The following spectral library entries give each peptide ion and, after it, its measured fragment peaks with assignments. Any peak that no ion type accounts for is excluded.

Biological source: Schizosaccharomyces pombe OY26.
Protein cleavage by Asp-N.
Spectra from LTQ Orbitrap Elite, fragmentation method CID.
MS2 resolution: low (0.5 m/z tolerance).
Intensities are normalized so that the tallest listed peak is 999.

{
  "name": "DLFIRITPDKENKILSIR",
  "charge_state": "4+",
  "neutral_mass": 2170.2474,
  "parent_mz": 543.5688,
  "x": [201.05, 229.25, 375.23, 486.85, 488.33, 551.05, 601.41, 648.79, 657.23, 785.94],
  "h": [78, 22, 28, 26, 66, 53, 28, 999, 189, 26],
  "ion": ["a2", "b2", "y3", "y8 2+", "y4", "y9 2+", "y5", "y16 3+", "y11 2+", "b13 2+"]
}
Match probability: 99%